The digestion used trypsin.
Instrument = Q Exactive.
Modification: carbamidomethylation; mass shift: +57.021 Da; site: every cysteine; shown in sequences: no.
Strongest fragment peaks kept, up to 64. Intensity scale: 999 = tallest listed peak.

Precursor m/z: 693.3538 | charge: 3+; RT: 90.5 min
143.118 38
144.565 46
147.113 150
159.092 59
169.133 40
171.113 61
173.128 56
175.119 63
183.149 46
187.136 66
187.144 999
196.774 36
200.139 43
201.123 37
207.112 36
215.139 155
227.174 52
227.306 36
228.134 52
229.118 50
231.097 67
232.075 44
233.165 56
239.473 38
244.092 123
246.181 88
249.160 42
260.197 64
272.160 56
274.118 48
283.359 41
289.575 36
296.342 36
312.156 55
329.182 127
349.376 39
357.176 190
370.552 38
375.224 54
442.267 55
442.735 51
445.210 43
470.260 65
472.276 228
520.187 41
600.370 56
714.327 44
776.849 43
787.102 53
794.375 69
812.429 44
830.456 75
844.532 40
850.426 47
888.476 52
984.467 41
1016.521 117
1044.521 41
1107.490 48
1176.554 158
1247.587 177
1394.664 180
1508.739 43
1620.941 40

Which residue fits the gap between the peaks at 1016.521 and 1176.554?
Between the peaks lies a gap of 160.033, matching cysteine (C) with carbamidomethylation, for which the residue mass is 160.031.

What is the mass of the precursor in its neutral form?
The m/z less the proton mass (1.00728), all multiplied by 3, is 2077.040 Da.

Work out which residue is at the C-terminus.
Residue: lysine (K).

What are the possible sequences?
#1 TLGADLIFACGETEKPEVK (confidence 99%)

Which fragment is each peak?
143.118 (int. LG-CO), 147.113 (y1), 171.113 (int. LG), 187.144 (a2), 201.123 (int. DL-CO), 215.139 (b2), 227.174 (int. LI), 229.118 (int. DL), 231.097 (int. ET), 232.075 (int. AC), 244.092 (int. GAD), 246.181 (y2), 272.160 (b3), 357.176 (int. LGAD), 375.224 (y3), 472.276 (y4), 600.370 (y5), 830.456 (y7), 1016.521 (y9), 1044.521 (b10-H2O), 1176.554 (y10), 1247.587 (y11), 1394.664 (y12)

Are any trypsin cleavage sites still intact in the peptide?
No missed sites.

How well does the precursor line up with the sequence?
The m/z calculates to 693.3540, so the error is -0.3 ppm.

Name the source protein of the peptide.
Microtubule-actin cross-linking factor 1 (macf1a, A0A8P4KRF0), residues 6739 to 6757.

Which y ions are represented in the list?
y1, y2, y3, y4, y5, y7, y9, y10, y11 and y12.